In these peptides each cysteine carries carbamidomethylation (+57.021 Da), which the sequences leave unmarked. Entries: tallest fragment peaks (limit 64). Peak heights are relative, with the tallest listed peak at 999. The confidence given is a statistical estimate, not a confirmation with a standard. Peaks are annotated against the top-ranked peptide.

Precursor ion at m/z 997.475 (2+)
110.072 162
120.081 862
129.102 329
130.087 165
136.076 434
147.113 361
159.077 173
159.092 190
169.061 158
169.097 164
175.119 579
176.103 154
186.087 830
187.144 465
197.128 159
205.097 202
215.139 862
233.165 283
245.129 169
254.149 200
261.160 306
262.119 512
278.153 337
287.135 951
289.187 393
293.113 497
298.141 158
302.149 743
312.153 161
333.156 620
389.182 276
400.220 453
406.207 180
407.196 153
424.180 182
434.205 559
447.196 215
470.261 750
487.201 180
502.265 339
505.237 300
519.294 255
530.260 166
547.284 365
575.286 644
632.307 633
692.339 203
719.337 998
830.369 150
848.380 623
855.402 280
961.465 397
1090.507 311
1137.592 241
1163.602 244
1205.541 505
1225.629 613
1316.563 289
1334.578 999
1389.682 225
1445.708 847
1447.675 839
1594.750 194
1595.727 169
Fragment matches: {"147.11": "y1 +K", "278.15": "y2 +M", "407.20": "y3 +E", "575.29": "y5 +PA", "632.31": "y6 +G", "719.34": "y7 +S", "848.38": "y8 +E", "961.47": "y9 +I", "1090.51": "y10 +E", "1205.54": "y11 +D", "1334.58": "y12 +E", "1447.68": "y13 +I", "215.14": "b2 +IT", "400.22": "b4 +GQ", "547.28": "b5 +F", "129.10": "y1-H2O", "130.09": "y1-NH3", "389.18": "y3-H2O", "830.37": "y8-H2O", "1316.56": "y12-H2O", "197.13": "b2-H2O", "254.15": "b3-H2O", "530.26": "b5-NH3", "187.14": "a2", "519.29": "a5", "159.08": "int. TG", "169.10": "int. PA", "186.09": "int. GQ", "233.17": "int. FI-CO", "261.16": "int. FI", "287.14": "int. TGQ", "298.14": "int. PAE", "333.16": "int. GQF", "434.21": "int. TGQF", "487.20": "int. IEDE", "120.08": "imm F"}
Sequence: ITGQFIEDEIESGPAEMK
Estimated probability: 99%
Modifications: none
Molecular formula: C86H136N20O32S
Share of listed intensity explained: 63%
Bond coverage: 14 of 17
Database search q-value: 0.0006

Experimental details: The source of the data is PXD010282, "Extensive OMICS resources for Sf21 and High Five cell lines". Organisms in this study: Spodoptera frugiperda and Trichoplusia ni. Sample conditions: strain: Sf21; material: cells; extract: tryptic peptides, high pH reversed-phase prefractionated; method: MaxQuant Andromeda peak list, HCD FTMS. Protease for the digest: trypsin. Fragments with a clear isotope pattern were recalculated as singly charged ions.